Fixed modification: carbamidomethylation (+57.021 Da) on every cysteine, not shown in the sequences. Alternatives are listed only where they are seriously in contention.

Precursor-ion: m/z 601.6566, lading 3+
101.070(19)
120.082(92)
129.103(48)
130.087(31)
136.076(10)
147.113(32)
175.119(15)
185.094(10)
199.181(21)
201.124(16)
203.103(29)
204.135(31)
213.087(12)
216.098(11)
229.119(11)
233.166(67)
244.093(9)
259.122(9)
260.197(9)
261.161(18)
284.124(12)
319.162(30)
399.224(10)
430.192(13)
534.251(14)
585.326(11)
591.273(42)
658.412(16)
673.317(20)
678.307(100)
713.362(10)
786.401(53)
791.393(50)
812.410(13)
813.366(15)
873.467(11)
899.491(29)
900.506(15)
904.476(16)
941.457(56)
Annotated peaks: 147.113 -> y1 +K; 204.135 -> y2 +G; 319.162 -> y3 +D; 534.251 -> y5 +SQ; 591.273 -> y6 +G; 678.307 -> y7 +S; 791.393 -> y8 +I; 904.476 -> y9 +I; 673.317 -> b6; 786.401 -> b7 +L; 899.491 -> b8 +I; 129.103 -> y1-H2O; 130.087 -> y1-NH3; 430.192 -> y4-NH3; 201.124 -> int(IS); 216.098 -> int(SQ); 229.119 -> int(DL); 244.093 -> int(QD); 101.070 -> imm Q
Likeliest peptide: VSQKDDLIIISGSQDGK
Probability correct: 99%
Mods: none; Formula: C76H131N21O29; Calculated monoisotopic mass: 1801.9422 Da; Mass error: +3.2 ppm; Intensity explained: 55%; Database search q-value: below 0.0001; Neutral mass: 1801.948 Da; Stretches of unproven order: V1-D6, S13-Q14

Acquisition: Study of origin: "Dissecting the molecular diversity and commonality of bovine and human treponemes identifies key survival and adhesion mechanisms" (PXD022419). Cleavage enzyme: trypsin. Instrument = Q Exactive.